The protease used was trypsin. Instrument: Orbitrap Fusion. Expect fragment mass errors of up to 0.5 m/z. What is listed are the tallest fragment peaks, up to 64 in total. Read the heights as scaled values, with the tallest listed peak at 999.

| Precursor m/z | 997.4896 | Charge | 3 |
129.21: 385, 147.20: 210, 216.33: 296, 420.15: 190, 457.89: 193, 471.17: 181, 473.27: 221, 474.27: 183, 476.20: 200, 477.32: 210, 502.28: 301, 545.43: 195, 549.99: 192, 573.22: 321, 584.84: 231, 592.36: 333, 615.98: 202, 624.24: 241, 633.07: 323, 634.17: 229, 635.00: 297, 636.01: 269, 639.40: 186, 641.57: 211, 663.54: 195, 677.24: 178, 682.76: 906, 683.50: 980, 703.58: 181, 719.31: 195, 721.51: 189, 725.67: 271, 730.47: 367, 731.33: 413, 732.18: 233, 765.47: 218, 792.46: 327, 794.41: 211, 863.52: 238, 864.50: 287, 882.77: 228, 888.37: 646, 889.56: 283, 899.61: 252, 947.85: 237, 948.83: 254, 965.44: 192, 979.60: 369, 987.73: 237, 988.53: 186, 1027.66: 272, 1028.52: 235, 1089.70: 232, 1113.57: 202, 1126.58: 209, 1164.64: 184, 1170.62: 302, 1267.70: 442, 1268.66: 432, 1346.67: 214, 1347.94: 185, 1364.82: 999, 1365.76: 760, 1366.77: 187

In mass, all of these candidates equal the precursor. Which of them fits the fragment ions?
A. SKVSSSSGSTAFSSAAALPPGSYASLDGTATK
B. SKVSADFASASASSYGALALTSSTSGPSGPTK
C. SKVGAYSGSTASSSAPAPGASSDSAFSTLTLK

A = SKVSSSSGSTAFSSAAALPPGSYASLDGTATK. Matched ions (b and y): 19 for A, 5 for B and 9 for C.

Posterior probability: 99%
Fragment ions: y1-H2O = 129.21; y1 = 147.20; b2 = 216.33; y5 = 477.32; y6 = 592.36; b7 = 663.54; y8 = 792.46; y9 = 863.52; b11 = 979.60; y11 = 1113.57; b12 = 1126.58; y25++ = 1164.64; y12 = 1170.62; y13 = 1267.70; y13 isotope = 1268.66; y14-H2O = 1346.67; y14 = 1364.82; y14 isotope = 1365.76